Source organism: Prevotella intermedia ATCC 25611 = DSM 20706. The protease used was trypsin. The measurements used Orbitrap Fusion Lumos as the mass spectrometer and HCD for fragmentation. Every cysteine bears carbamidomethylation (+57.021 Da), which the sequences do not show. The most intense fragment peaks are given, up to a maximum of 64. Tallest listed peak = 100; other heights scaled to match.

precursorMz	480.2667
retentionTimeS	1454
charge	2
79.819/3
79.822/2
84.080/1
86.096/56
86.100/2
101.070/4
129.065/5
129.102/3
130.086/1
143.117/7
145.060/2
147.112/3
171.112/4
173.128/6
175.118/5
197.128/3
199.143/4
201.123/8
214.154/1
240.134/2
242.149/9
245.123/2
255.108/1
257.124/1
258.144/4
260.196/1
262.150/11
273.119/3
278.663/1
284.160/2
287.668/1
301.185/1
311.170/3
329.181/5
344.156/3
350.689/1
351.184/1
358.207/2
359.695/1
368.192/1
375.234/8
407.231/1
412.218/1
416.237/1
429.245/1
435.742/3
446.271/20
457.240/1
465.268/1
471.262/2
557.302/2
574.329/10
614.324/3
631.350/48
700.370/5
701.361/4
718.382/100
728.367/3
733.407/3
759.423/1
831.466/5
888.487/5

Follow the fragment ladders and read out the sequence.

Precursor (2+) at m/z 480.2667: neutral mass 958.519 Da.

The y-ion series, read from the C-terminus, with a start of 19.018 (water plus a proton):
y1 175.118: +156.100 = R
y2 262.150: +87.032 = S
y3 375.234: +113.084 = L/I
y4 446.271: +71.037 = A
y5 574.329: +128.058 = Q
y6 631.350: +57.021 = G
y7 718.382: +87.032 = S
y8 831.466: +113.084 = L/I
y9 888.487: +57.021 = G
Step from the last y ion to MH+: 71.04 = A

Starting from a proton (1.007), the b series reads from the N-terminus:
b(n) 129.065: +128.058 = a gap (could be Q, or A + G, in either order)
b(n) 242.149: +113.084 = L/I
b(n) 329.181: +87.032 = S

AGLSGQAISR matches; calculated mass 958.520 Da. The masses do not tell L from I, so that choice is not read from the ladders.

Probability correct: 0.99
Assigned peaks: [(86.096, "L/I immonium"), (101.070, "a_2"), (129.065, "b_2"), (143.117, "internal-GL-CO"), (145.060, "internal-SG"), (171.112, "internal-GL"), (173.128, "internal-LS-CO"), (175.118, "y_1"), (201.123, "internal-LS"), (214.154, "a_3"), (240.134, "internal-GLS-H2O"), (242.149, "b_3"), (245.123, "y_2-NH3"), (255.108, "internal-SGQ-H2O"), (257.124, "internal-GQA"), (258.144, "internal-GLS"), (262.150, "y_2"), (273.119, "internal-SGQ"), (278.663, "y_5-H2O^2"), (287.668, "y_5^2"), (301.185, "a_4"), (311.170, "b_4-H2O"), (329.181, "b_4"), (344.156, "internal-SGQA"), (350.689, "y_7-H2O^2"), (351.184, "y_7-NH3^2"), (358.207, "y_3-NH3"), (359.695, "y_7^2"), (368.192, "b_5-H2O"), (375.234, "y_3"), (407.231, "y_8-H2O^2"), (416.237, "y_8^2"), (429.245, "y_4-NH3"), (435.742, "y_9-H2O^2"), (446.271, "y_4"), (471.262, "parent-H2O^2"), (557.302, "y_5-NH3"), (574.329, "y_5"), (614.324, "y_6-NH3"), (631.350, "y_6"), (700.370, "y_7-H2O"), (701.361, "y_7-NH3"), (718.382, "y_7"), (831.466, "y_8"), (888.487, "y_9")]